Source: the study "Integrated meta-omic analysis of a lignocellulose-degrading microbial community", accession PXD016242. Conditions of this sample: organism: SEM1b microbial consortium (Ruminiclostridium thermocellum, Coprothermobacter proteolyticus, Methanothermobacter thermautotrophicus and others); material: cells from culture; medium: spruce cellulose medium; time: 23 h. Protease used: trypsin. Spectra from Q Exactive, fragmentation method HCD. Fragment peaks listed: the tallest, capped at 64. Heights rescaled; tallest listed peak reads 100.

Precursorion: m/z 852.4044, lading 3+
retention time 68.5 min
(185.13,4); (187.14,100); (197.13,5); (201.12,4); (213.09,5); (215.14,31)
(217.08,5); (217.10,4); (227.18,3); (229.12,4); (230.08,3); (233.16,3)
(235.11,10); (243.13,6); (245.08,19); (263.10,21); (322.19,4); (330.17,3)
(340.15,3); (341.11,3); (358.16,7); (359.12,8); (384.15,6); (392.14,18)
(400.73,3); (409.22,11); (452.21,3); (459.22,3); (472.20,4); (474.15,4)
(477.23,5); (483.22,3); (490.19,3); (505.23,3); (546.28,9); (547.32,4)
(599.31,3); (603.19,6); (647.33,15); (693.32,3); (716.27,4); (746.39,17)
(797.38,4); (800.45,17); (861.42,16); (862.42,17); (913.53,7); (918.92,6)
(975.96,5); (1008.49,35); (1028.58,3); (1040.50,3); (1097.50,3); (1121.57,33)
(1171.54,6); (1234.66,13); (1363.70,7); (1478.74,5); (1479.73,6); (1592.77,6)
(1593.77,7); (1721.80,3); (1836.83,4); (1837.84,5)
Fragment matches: 322.19 y(2), 409.22 y(3), 546.28 y(4), 647.33 y(5), 746.39 y(6), 861.42 y(7), 1008.49 y(8), 1121.57 y(9), 1234.66 y(10), 1363.70 y(11), 1478.74 y(12), 1592.77 y(13), 1721.80 y(14), 1836.83 y(15), 918.92 y(15)++, 1097.50 y(18)++, 215.14 b(2), 477.23 b(4), 197.13 b(2)-H2O, 459.22 b(4)-H2O, 187.14 a(2), 201.12 internal-VT, 217.08 internal-DE-CO, 217.10 internal-SF-H2O, 227.18 internal-II, 229.12 internal-ID, 230.08 internal-ND, 235.11 internal-SF, 243.13 internal-EI, 245.08 internal-DE, 263.10 internal-FD, 340.15 internal-DEI-H2O, 341.11 internal-DEN-H2O, 358.16 internal-DEI, 359.12 internal-DEN, 392.14 internal-FDE, 472.20 internal-IDEN, 474.15 internal-DEND, 505.23 internal-IFDE, 862.42 y(7) M+1, 1479.73 y(12) M+1, 1593.77 y(13) M+1, 1837.84 y(15) M+1
Possible peptides: {"TIFDEIDENDEIIFDVTHSFR": "very high, 99%"}
Molecular formula: C114H167N27O40; Calculated mass: 2554.1864 Da; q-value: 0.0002; Taxon: Acetivibrio thermocellus; Neutral mass: 2554.191 Da; Stretches of unproven order: T1-I2, E5-I6, F20-R21